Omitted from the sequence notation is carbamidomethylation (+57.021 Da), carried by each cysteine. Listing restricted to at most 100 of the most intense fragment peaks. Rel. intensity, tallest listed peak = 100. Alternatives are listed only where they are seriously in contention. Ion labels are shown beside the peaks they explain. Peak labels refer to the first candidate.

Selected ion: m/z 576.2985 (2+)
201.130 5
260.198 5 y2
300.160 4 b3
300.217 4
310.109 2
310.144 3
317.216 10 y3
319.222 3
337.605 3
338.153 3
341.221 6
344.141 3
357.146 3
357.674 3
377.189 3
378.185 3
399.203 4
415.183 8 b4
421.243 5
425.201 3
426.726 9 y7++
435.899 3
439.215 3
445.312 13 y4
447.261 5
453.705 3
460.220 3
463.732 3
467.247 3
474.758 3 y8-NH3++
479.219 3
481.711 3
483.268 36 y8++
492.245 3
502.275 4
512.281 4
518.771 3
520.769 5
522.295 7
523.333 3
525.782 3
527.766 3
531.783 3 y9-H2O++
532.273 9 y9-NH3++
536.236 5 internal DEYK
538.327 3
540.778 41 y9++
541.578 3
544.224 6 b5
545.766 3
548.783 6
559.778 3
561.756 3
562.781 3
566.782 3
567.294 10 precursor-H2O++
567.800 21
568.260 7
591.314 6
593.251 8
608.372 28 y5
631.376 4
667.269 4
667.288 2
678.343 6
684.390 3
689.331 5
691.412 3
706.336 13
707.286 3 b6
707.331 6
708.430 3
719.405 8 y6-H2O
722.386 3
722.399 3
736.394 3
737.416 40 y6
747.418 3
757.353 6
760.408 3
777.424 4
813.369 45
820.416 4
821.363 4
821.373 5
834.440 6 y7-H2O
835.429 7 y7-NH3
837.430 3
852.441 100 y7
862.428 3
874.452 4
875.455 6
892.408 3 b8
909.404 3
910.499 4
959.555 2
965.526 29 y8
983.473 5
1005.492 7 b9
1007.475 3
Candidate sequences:
  ADLDEYKGLK: 0.99
Calculated monoisotopic mass: 1150.5870 Da
Precursor mass error: -4.0 ppm
Bonds covered: 9 of 9
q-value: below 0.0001
Protein match: DUF3108 domain containing protein (BB050_01831, A0AAC9CZ97)
Measured neutral mass: 1150.582 Da

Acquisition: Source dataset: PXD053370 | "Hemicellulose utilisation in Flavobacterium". In terms of species, the sample is from Flavobacterium sp. F52. Experimental condition: material: whole cells; medium: minimal A medium with glucose. Digest: trypsin. Acquired on Orbitrap Fusion.